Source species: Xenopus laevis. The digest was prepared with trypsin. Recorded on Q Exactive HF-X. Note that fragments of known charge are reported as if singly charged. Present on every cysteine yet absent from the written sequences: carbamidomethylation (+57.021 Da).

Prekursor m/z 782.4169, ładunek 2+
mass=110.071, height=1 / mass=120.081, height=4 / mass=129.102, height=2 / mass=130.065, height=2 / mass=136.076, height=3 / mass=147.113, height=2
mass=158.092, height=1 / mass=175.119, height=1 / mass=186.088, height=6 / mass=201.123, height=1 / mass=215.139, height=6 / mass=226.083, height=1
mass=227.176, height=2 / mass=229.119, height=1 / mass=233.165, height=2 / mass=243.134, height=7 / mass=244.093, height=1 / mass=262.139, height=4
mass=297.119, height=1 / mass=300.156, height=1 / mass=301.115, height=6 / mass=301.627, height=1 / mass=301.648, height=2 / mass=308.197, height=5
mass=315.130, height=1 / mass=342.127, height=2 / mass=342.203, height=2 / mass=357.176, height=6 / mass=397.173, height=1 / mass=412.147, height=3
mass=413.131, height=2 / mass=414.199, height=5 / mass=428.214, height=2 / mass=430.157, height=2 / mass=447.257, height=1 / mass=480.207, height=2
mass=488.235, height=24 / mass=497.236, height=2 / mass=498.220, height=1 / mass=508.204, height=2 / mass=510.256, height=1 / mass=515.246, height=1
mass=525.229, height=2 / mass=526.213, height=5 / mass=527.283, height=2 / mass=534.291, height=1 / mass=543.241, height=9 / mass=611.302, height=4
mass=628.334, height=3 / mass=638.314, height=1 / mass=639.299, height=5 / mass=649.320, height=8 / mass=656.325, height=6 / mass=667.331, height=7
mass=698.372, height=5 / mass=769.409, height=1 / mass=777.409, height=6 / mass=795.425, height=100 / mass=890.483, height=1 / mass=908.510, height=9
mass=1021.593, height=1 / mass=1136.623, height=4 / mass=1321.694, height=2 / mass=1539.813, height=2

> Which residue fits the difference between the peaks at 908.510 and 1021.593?
Taking the difference yields 113.083, in agreement with leucine or isoleucine (L/I), residue mass 113.084.

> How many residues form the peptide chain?
It has 14 residues.

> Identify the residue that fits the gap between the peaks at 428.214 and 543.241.
Gap: 115.027 | Match: aspartate (D) | Residue mass: 115.027

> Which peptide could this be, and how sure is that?
IENADLIPPLPEDK, 0.99

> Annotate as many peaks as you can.
129.102 [y1-H2O], 147.113 [y1], 158.092 [internal-NA-CO], 186.088 [internal-NA], 201.123 [internal-DL-CO], 215.139 [a2], 226.083 [internal-EN-H2O], 227.176 [internal-LI], 229.119 [internal-DL], 243.134 [b2], 244.093 [internal-EN], 262.139 [y2], 297.119 [internal-ENA-H2O], 300.156 [internal-ADL], 301.115 [internal-NAD], 308.197 [internal-IPP], 315.130 [internal-ENA], 342.127 [internal-PED], 342.203 [internal-DLI], 357.176 [b3], 414.199 [internal-NADL], 428.214 [b4], 430.157 [internal-ENAD], 488.235 [y4], 515.246 [a5], 525.229 [b5-H2O], 526.213 [b5-NH3], 534.291 [internal-PPLPE], 543.241 [b5], 628.334 [a6], 638.314 [b6-H2O], 639.299 [b6-NH3], 649.320 [internal-PPLPED], 656.325 [b6], 698.372 [y6], 769.409 [b7], 777.409 [y7-H2O], 795.425 [y7], 908.510 [y8], 1021.593 [y9], 1136.623 [y10], 1321.694 [y12]

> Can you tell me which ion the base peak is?
It is y7 at m/z 795.425: the last 7 residues (PPLPEDK), charge 1+.